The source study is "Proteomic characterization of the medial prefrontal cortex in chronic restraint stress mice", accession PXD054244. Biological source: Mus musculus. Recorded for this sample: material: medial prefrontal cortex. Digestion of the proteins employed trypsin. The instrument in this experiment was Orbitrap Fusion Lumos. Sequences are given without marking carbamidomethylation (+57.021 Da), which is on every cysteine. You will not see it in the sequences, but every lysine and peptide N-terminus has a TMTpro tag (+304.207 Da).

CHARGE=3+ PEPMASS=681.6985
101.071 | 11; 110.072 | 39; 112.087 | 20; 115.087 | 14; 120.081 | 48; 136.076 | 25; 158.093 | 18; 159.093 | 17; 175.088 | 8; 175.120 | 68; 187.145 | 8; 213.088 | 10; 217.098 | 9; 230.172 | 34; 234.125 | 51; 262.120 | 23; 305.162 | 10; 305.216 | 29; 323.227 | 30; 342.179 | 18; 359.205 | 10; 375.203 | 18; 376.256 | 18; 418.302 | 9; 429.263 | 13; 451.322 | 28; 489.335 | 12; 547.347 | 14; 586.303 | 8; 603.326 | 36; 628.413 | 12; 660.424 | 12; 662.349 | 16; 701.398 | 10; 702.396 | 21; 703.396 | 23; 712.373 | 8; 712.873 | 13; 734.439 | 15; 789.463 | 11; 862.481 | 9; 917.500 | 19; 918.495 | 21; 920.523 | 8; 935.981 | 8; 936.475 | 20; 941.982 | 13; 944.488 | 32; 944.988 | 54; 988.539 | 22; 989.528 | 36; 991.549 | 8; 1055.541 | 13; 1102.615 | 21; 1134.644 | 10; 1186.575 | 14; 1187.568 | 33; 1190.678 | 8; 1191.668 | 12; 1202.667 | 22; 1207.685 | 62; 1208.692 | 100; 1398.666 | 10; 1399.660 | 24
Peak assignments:
175.12,y1 +R
1055.54,y9
1186.58,y10 +M
1398.67,y12 +PD
376.26,b1 +A
489.34,b2 +L
323.23,b3++ +R
429.26,b5++ +PD
988.54,b6 +M
712.37,b10++
158.09,y1-NH3
305.16,y2-NH3
603.33,y5-NH3
703.40,y6-H2O
628.41,b3-NH3
112.09,R-NH3 immonium
120.08,F immonium
136.08,Y immonium
305.22,whole tag
712.87,b10++ M+1
Proposed peptide: ALRPDMGYNTLANFR
ID confidence: confident
Elemental formula: C84[13C]7H144N24[15N]2O25S
Calculated mass: 2042.0692 Da
Precursor error: +2.2 ppm
Cleavages seen: 7 of 14
Neutral mass: 2042.074 Da